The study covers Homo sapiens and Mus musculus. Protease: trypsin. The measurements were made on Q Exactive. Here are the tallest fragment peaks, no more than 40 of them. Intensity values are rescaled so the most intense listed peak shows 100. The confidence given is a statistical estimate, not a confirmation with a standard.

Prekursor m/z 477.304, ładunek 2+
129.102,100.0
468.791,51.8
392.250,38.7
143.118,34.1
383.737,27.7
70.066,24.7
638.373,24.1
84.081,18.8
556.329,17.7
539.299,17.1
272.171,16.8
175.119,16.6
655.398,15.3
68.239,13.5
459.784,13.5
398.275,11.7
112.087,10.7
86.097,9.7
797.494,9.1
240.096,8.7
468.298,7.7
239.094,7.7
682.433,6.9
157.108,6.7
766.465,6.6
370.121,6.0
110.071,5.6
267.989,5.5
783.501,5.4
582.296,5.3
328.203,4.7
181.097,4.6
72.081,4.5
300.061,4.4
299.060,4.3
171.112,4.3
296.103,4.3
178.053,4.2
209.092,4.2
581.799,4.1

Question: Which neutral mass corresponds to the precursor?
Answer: Take the m/z, subtract 1.00728, multiply what remains by 2, and you get 952.593 Da.

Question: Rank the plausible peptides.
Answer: GIKVQRPR (prob. 0.99)

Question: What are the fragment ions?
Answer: 70.066 [imm(P)], 72.081 [imm(V)], 84.081 [imm(K-NH3)], 86.097 [imm(L/I)], 112.087 [imm(R-NH3)], 143.118 [a2], 157.108 [y1-H2O], 171.112 [b2], 175.119 [y1], 272.171 [y2], 328.203 [y5^2], 383.737 [y6-NH3^2], 392.250 [y6^2], 398.275 [b4], 468.298 [p-H2O^2], 468.791 [p-NH3^2], 539.299 [y4-NH3], 556.329 [y4], 638.373 [y5-NH3], 655.398 [y5], 682.433 [b6], 766.465 [y6-NH3]

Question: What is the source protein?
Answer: Peptidyl-prolyl cis-trans isomerase G (PPIG, Q13427, Homo sapiens), residues 2 to 9; the same sequence is also encoded elsewhere (other genes: 1).